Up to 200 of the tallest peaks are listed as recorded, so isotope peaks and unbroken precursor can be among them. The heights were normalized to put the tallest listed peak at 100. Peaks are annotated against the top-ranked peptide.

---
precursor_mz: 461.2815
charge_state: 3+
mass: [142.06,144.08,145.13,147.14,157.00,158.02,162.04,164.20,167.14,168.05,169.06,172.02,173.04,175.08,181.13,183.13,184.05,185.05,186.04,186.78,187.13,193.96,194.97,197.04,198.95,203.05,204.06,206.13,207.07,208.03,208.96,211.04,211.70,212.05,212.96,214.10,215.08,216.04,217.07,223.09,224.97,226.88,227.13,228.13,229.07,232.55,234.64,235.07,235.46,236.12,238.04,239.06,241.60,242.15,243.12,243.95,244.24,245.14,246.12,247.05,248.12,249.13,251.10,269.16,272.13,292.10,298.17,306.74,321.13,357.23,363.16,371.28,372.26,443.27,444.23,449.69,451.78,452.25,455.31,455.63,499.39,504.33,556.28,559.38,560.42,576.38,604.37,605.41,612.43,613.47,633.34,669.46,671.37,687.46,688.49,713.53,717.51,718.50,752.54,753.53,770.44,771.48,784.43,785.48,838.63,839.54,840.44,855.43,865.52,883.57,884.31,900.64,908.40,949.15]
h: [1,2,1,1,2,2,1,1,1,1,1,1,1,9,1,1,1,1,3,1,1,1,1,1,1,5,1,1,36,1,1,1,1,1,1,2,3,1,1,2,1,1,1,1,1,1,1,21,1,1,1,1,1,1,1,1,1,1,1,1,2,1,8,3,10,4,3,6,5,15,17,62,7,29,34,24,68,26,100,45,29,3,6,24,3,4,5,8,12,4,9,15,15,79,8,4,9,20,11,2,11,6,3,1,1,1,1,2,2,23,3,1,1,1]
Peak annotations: prec-H2O+++ = 455.31 | y(3) = 371.28 | y(4) = 499.39 | y(8)++ = 449.69 | b(8) = 883.57 | y(6)++ = 357.23 | b(6) = 669.46 | y(5) = 612.43 | b(7) = 770.44 | y(1) = 175.08 | y(3) iso1 = 372.26 | b(5) = 556.28 | y(5)++ = 306.74 | b(7) iso1 = 771.48 | b(11)++ = 604.37 | y(5) iso1 = 613.47 | y(6) = 713.53
Putative IDs: {"NVRDALTIKPVR": "99%"}
Calculated mass: 1380.8201 Da
Error: +1.8 ppm
Explained intensity: 37%
Cleavages seen: 7 of 11
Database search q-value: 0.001
From protein: Lon protease (lon, A0A1E7YVH2)
Protein positions: 760-771
Organism: Acidithiobacillus caldus
Precursor neutral mass: 1380.823 Da
Residues the ladder does not order: N1-D4, P10-V11

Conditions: Sample source (organism): Acidithiobacillus caldus. Sample details: material: planktonic cells. Protease for the digest: trypsin. These spectra were measured on LTQ Orbitrap Elite. Fragments were measured at unit resolution, so match them within 0.5 m/z.